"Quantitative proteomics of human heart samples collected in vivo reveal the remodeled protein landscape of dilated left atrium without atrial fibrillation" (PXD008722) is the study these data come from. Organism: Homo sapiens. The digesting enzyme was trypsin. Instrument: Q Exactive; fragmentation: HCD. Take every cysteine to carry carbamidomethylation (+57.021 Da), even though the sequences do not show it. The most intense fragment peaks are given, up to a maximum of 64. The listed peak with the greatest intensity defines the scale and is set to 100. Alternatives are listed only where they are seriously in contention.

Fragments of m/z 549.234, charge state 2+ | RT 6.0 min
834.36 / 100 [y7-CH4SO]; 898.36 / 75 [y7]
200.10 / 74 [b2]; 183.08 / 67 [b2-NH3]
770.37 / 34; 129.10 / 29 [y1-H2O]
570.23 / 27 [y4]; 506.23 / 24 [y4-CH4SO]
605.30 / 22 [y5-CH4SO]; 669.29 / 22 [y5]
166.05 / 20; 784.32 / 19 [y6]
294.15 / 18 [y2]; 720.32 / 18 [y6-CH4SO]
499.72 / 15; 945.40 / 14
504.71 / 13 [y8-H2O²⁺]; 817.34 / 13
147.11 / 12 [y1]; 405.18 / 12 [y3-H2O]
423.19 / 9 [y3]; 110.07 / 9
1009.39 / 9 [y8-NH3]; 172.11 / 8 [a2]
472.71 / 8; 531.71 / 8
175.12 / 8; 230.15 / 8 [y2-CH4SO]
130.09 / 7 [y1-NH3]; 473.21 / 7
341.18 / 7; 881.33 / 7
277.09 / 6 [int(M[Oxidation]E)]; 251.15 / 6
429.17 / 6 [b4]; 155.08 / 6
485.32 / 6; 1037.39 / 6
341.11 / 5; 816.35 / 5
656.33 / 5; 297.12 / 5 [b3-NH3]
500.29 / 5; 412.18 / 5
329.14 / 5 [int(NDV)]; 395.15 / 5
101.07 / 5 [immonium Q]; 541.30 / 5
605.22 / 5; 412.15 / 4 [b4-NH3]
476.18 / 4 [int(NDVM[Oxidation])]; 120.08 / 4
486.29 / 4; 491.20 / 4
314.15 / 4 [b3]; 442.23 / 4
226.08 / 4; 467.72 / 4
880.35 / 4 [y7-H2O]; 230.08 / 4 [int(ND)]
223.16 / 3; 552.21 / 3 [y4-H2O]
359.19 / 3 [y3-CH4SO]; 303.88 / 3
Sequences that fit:
1. AQNDVM[Oxidation]EM[Oxidation]K, 0.99
PTMs: oxidation on M6 and oxidation on M8; Theoretical neutral mass: 1096.4529 Da; Explained intensity: 72%; Bond coverage: 7 of 8; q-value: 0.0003; From protein: B-cell receptor-associated protein 29 (BCAP29, Q9UHQ4); Position in protein: 201-209; Neutral mass: 1096.453 Da; Residues the ladder does not order: A1-Q2